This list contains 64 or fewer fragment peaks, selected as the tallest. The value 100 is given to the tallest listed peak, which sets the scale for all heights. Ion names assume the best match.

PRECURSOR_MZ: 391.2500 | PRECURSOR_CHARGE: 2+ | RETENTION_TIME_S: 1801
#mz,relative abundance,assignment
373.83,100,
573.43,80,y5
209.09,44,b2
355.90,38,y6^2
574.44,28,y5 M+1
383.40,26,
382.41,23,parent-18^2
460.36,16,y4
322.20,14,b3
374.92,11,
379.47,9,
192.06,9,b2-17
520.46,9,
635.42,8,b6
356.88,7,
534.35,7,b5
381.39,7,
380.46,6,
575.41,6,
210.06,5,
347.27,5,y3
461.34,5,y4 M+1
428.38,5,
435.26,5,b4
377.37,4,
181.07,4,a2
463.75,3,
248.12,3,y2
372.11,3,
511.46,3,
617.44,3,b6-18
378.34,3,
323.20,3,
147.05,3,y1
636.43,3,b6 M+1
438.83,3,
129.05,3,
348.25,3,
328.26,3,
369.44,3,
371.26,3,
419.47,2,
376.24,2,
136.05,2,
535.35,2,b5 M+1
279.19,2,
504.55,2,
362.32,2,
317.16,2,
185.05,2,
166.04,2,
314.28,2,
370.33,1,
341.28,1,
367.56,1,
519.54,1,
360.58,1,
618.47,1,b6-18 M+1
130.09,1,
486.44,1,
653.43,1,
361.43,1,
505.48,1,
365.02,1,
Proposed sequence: AHLIVTK - 99%
Mods: none | Molecular formula: C36H64N10O9 | Calculated monoisotopic mass: 780.4858 Da | Precursor error: -0.4 ppm | Share of listed intensity explained: 54% | Cleavages seen: 6 of 6 | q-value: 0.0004 | Precursor neutral mass: 780.485 Da

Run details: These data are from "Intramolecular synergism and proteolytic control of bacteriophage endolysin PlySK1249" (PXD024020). Species in the dataset: Streptococcus agalactiae FSL S3-026 and Streptococcus dysgalactiae subsp. equisimilis SK1249. Proteins were digested with trypsin. Expect fragment mass errors of up to 0.5 m/z.